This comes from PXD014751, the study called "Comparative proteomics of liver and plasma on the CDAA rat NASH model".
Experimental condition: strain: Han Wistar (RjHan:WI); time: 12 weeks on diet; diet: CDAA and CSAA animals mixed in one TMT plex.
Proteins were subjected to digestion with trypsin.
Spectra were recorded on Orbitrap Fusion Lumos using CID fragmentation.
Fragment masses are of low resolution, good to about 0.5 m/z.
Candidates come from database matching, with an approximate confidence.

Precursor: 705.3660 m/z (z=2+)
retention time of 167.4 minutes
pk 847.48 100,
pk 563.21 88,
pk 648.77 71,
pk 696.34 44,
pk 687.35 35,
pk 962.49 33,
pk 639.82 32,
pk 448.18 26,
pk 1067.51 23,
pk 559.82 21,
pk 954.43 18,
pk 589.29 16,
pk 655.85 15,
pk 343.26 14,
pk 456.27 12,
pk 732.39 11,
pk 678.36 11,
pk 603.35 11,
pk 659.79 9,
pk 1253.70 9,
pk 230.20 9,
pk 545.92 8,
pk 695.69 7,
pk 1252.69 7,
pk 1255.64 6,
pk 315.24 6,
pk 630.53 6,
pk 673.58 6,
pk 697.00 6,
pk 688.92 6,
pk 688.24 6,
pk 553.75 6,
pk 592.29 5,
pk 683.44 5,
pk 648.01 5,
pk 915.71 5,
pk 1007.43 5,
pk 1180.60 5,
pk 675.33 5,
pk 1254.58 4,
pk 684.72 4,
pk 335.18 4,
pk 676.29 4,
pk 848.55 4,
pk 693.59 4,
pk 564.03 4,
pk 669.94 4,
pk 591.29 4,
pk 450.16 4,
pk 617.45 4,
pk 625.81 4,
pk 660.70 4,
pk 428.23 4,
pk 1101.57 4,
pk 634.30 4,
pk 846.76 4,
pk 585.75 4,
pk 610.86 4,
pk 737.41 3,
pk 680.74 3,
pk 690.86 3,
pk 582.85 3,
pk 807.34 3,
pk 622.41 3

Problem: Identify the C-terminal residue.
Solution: Residue: leucine or isoleucine (L/I).

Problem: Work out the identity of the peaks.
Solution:
b5	847.48
y4	563.21
p-H2O++	696.34
b6	962.49
b8++	639.82
y3	448.18
y8	1067.51
b7++	559.82
y7	954.43
b1	343.26
b2	456.27
b4	732.39
y5	678.36
b3	603.35
a1	315.24
b5 isotope	848.55
y4 isotope	564.03
b7-NH3	1101.57
y6	807.34

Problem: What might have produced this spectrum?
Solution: (tmt)-IIFEDDRC(cam)L - 99%

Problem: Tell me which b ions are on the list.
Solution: b1, b2, b3, b4, b5, b6, b7 and b8.

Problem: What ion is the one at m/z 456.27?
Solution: Identity of m/z 456.27: b2 - the first 2 residues (II), charge 1+.

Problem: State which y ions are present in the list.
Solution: y3, y4, y5, y6, y7 and y8.

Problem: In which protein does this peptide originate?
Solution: Adenosine 5'-monophosphoramidase HINT1 (Hint1, P62959), residues 31 to 39.